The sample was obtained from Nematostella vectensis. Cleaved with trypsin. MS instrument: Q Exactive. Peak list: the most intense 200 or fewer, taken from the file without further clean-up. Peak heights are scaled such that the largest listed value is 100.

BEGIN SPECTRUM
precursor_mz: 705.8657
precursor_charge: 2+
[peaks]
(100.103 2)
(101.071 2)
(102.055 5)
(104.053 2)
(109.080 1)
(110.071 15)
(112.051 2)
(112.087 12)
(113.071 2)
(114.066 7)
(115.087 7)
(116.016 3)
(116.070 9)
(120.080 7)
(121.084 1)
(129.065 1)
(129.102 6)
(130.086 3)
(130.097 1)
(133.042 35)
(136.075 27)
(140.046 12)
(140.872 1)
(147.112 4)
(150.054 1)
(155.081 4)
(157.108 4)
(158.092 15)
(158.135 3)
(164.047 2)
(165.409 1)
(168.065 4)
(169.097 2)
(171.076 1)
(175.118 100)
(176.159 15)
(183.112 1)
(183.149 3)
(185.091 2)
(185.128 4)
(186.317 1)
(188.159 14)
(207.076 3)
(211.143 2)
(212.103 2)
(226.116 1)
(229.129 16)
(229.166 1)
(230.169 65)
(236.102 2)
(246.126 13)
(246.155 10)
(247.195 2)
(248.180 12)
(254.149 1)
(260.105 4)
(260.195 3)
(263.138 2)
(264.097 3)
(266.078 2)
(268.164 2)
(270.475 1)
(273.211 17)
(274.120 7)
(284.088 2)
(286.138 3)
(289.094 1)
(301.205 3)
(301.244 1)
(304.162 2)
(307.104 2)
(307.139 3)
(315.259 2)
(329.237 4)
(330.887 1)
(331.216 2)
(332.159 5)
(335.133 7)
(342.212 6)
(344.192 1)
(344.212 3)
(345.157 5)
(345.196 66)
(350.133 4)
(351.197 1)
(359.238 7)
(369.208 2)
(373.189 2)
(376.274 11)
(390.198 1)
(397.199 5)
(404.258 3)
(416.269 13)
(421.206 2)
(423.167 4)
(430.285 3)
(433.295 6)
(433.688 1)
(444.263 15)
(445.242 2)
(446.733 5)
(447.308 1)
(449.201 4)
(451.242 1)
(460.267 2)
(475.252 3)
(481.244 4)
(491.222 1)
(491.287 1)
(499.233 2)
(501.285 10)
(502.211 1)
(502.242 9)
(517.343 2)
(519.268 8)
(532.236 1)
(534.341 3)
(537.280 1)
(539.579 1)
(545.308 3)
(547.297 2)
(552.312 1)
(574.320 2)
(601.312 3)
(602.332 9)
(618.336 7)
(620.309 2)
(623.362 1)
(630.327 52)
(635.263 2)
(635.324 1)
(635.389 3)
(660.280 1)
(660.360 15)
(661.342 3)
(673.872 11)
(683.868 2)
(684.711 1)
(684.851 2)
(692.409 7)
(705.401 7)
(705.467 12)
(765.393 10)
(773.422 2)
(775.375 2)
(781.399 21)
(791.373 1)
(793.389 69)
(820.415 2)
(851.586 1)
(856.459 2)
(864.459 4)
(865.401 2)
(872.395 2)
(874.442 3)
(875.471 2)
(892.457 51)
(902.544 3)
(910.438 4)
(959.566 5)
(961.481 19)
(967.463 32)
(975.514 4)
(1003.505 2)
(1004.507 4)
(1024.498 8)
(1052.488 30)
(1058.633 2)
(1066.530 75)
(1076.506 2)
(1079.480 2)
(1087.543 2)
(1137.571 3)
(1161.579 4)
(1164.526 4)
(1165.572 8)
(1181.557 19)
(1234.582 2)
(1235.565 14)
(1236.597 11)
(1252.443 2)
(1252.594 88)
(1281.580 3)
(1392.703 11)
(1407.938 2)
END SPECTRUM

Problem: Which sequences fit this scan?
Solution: [+229.1629]-DVGEYVC[+57.0215]IAR [0.99]

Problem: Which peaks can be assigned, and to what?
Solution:
m/z 175.118: y1
m/z 1066.530: y9
m/z 793.389: b5
m/z 345.196: b1
m/z 230.169: intact tag
m/z 630.327: b4
m/z 892.457: b6
m/z 133.042: imm(C(cam))
m/z 967.463: y8
m/z 1052.488: b7
m/z 136.075: imm(Y)
m/z 781.399: y6
m/z 229.129: y2-NH3
m/z 158.092: y1-NH3
m/z 444.263: b2
m/z 246.126: internal C[+57.0215]I-CO
m/z 416.269: a2
m/z 112.087: imm(R-NH3)
m/z 1236.597: b9
m/z 765.393: a5
m/z 246.155: y2
m/z 501.285: b3
m/z 602.332: a4
m/z 502.242: y4-NH3
m/z 1165.572: b8
m/z 1024.498: a7
m/z 519.268: y4
m/z 274.120: internal C[+57.0215]I
m/z 359.238: y3
m/z 618.336: y5
m/z 342.212: y3-NH3
m/z 102.055: imm(E)
m/z 345.157: internal C[+57.0215]IA
m/z 260.105: internal VC[+57.0215]
m/z 350.133: internal GEY
m/z 864.459: a6
m/z 910.438: y7
m/z 185.128: internal IA
m/z 423.167: internal YVC[+57.0215]
m/z 449.201: internal VGEY
m/z 157.108: y1-H2O
m/z 1137.571: a8
m/z 286.138: internal VGE
m/z 601.312: y5-NH3
m/z 874.442: b6-H2O
m/z 263.138: internal YV
m/z 775.375: b5-H2O
m/z 373.189: internal VC[+57.0215]I

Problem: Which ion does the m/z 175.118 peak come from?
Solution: Ion: y1. m/z: 175.118. Corresponds to the last residue (R), charge 1+.

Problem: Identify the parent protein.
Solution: Ig-like domain-containing protein (NEMVEDRAFT_v1g247910, A7SXA1), residues 401 to 410.

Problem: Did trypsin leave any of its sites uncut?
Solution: Zero.

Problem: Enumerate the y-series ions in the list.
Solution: y1, y2, y3, y4, y5, y6, y7, y8 and y9.